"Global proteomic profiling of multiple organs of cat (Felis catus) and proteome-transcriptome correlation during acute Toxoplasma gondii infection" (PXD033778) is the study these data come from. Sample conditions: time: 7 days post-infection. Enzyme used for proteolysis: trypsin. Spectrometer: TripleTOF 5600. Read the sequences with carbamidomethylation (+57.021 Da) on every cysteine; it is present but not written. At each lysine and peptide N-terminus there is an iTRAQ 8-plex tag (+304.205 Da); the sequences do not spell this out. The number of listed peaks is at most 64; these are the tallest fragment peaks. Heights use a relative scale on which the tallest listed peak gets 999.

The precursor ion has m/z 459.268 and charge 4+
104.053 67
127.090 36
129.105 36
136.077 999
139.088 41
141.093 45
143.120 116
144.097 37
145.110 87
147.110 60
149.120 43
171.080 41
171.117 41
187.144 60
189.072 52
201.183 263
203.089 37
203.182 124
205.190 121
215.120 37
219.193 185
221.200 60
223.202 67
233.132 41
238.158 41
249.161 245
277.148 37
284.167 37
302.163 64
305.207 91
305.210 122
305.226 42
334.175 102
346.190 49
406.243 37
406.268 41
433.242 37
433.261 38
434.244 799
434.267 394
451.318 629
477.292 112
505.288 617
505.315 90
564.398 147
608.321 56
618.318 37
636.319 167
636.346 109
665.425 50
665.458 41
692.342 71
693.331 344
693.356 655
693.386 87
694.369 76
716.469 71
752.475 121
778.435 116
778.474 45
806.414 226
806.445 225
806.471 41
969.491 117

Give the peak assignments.
m/z 451.318: y1
m/z 564.398: y2
m/z 665.458: y3
m/z 752.475: y4
m/z 505.288: b2
m/z 693.356: b4
m/z 806.445: b5
m/z 969.491: b6
m/z 618.318: b3-H2O
m/z 406.268: a1
m/z 477.292: a2
m/z 778.435: a5
m/z 334.175: int(GIY)
m/z 104.053: M immonium
m/z 136.077: Y immonium
m/z 305.210: cleaved tag

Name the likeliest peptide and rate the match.
EAMGIYISTLK [confident, 99%]

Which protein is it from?
Activator of Hsp90 ATPase AHSA1-like N-terminal domain-containing protein (AHSA1, A0ABI7ZSU1), residues 146 to 156.

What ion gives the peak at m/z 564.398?
That peak, m/z 564.398, is y2: the last 2 residues (LK), charge 1+.